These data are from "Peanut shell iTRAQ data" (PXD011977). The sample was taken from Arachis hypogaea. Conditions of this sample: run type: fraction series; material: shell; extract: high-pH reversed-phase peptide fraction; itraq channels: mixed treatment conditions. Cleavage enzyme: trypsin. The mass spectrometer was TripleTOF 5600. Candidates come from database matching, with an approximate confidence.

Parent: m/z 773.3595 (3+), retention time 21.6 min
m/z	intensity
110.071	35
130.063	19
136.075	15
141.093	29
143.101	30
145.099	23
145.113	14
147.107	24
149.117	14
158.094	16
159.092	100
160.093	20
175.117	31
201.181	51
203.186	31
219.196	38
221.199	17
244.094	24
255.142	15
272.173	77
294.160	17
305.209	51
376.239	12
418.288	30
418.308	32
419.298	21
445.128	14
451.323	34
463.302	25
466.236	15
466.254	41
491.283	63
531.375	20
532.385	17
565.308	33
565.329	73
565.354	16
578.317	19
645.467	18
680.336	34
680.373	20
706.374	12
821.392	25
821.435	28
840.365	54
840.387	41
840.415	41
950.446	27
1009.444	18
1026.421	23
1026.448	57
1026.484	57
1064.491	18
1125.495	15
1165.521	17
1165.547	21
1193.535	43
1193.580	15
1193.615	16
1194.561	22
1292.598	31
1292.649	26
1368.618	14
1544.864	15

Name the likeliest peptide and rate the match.
(itraq8)-WSQDEGGEVWC(cam)DVGHPR (confidence 99%)

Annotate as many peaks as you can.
{"y1": 175.117, "y2": 272.173, "y4": 466.254, "y5": 565.329, "y6": 680.336, "y7": 840.387, "y8": 1026.448, "y12": 1368.618, "b1": 491.283, "b2": 578.317, "b3": 706.374, "b4": 821.392, "b5": 950.446, "b7": 1064.491, "b8": 1193.535, "b9": 1292.598, "y1-NH3": 158.094, "y2-NH3": 255.142, "y8-NH3": 1009.444, "a1": 463.302, "H immonium": 110.071, "W immonium": 159.092, "intact tag": 305.209, "W immonium 13C": 160.093}

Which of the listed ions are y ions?
y1, y2, y4, y5, y6, y7, y8 and y12.

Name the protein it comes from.
Uncharacterized protein (Ahy_A04g021572, A0A445DKS0), residues 161 to 177.